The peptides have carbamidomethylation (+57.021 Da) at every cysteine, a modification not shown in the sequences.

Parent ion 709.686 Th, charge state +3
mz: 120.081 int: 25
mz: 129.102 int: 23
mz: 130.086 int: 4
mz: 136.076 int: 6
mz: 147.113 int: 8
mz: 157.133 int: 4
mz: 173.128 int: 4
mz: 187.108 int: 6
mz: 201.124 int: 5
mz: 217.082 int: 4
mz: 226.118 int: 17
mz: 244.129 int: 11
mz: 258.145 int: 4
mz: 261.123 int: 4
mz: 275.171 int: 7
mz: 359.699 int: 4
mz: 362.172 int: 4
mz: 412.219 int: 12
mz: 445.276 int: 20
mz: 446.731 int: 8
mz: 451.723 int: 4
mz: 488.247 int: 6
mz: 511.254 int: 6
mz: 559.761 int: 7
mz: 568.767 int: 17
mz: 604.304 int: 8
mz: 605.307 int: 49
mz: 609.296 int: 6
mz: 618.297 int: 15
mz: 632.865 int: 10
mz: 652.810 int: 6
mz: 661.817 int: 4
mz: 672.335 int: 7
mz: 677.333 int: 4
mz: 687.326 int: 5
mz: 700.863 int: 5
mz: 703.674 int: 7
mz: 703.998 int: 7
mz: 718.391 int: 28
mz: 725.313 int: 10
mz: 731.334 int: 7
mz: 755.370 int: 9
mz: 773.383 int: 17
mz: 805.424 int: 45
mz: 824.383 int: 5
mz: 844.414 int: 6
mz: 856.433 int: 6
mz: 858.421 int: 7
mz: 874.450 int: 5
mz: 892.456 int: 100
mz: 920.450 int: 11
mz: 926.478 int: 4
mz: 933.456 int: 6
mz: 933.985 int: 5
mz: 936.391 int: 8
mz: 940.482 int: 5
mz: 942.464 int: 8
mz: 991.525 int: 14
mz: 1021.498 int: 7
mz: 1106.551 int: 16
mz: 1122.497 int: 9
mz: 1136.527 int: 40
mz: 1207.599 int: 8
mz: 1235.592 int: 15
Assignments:
147.113 y1 +K
275.171 y2 +Q
445.276 y4 +GL
605.307 y5 +C
718.391 y6 +L
359.699 y6(2+)
805.424 y7 +S
892.456 y8 +S
446.731 y8(2+)
991.525 y9 +V
1106.551 y10 +D
1207.599 y11 +T
604.304 y11(2+)
858.421 y15(2+)
942.464 y17(2+) +PA
244.129 b2 +DK
412.219 b4 +PA
672.335 b6 +PY
773.383 b7 +T
920.450 b8 +F
1021.498 b9 +T
511.254 b9(2+)
1136.527 b10 +D
568.767 b10(2+)
1235.592 b11 +V
618.297 b11(2+)
661.817 b12(2+) +S
129.102 y1-H2O
130.086 y1-NH3
258.145 y2-NH3
874.450 y8-H2O
933.456 y17-H2O(2+)
226.118 b2-H2O
755.370 b7-H2O
451.723 b8-H2O(2+)
559.761 b10-H2O(2+)
609.296 b11-H2O(2+)
652.810 b12-H2O(2+)
173.128 internal SL-CO
187.108 internal VS
201.124 internal SL
217.082 internal TD
261.123 internal PY
362.172 internal PYT
677.333 internal PAPYTF
725.313 internal PYTFTD
120.081 immonium F
136.076 immonium Y
Best match: DKPAPYTFTDVSSLCGLQK
How sure: 99%
Chemical formula: C94H147N23O31S
Theoretical neutral mass: 2126.0354 Da
Matched intensity: 87%
Backbone bonds with an ion: 14 of 18
Precursor neutral mass: 2126.036 Da
Residues whose order the peaks leave open: D1-K2, P3-A4, P5-Y6, G16-L17

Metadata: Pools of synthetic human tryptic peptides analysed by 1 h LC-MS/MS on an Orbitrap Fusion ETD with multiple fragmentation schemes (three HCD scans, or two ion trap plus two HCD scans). Recorded for this sample: run type: standard. Which fragmentation method? HCD. Material: synthetic peptides.